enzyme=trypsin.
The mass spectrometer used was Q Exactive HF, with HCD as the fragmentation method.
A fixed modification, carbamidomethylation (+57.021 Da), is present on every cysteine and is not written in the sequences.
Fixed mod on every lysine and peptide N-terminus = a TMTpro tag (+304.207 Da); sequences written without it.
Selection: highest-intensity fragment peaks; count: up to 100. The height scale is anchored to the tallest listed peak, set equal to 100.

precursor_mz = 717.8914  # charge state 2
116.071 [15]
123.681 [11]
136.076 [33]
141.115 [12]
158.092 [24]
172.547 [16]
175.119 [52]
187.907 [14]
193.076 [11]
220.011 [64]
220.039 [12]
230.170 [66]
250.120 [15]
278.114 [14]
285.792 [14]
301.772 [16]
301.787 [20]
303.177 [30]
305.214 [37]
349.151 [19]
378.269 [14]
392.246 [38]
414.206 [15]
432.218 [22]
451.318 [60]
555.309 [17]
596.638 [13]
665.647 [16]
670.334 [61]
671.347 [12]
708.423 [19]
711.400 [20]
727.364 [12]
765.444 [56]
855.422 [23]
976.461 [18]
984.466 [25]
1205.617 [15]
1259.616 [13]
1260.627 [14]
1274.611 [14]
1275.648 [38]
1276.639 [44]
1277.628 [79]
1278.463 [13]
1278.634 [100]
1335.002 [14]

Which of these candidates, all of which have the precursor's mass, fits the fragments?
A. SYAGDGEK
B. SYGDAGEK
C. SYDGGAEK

Candidate C: SYDGGAEK.

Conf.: confident, 99%
Labelled peaks: 670.33 -> b3, 451.32 -> y1, 765.44 -> y5, 392.25 -> b1, 305.21 -> tag ion, 136.08 -> imm(Y), 984.47 -> b7, 855.42 -> b6, 432.22 -> y6-NH3++, 708.42 -> y4, 555.31 -> b2, 727.36 -> b4